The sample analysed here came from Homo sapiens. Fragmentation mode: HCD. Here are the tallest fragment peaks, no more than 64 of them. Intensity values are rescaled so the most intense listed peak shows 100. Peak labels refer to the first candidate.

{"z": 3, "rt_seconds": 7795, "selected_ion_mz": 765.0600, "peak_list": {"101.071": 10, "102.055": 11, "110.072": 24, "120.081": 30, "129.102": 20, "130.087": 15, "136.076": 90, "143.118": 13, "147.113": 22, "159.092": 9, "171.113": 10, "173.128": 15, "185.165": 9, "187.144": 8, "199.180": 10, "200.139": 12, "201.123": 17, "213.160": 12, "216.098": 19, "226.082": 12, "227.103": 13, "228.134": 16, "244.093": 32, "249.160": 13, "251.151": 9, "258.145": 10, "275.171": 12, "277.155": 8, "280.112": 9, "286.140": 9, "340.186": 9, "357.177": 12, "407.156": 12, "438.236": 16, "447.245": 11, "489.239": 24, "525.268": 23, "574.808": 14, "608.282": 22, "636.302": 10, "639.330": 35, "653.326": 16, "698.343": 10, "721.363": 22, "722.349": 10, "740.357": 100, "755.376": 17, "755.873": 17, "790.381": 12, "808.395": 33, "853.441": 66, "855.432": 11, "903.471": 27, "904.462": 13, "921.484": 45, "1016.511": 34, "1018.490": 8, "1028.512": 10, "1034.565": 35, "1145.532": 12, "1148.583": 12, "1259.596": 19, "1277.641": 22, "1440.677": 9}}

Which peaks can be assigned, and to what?
* 101.07 = imm. Q
* 102.06 = imm. E
* 110.07 = imm. H
* 129.10 = y1-H2O
* 130.09 = y1-NH3
* 136.08 = imm. Y
* 143.12 = a2
* 147.11 = y1
* 171.11 = b2
* 173.13 = int. LS-CO
* 200.14 = int. IN-CO
* 201.12 = int. LS
* 216.10 = int. SQ
* 226.08 = int. NE-H2O
* 228.13 = int. IN
* 244.09 = int. NE
* 249.16 = int. YL-CO
* 251.15 = int. HL
* 258.15 = a3
* 275.17 = y2
* 277.16 = int. YL
* 286.14 = b3
* 357.18 = int. INE
* 407.16 = int. NEY
* 438.24 = y3
* 525.27 = y4
* 574.81 = b11^2
* 608.28 = b6
* 636.30 = y5-NH3
* 639.33 = b12^2
* 653.33 = y5
* 721.36 = b7
* 722.35 = y6-H2O
* 740.36 = y6
* 790.38 = b8-H2O
* 808.40 = b8
* 853.44 = y7
* 903.47 = b9-H2O
* 904.46 = b9-NH3
* 921.48 = b9
* 1016.51 = y8
* 1034.57 = b10
* 1259.60 = y10
* 1277.64 = b12

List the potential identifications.
LGDNAHLSIINEYLSQSYQK
Chance of being right: 0.99
Other contenders: none close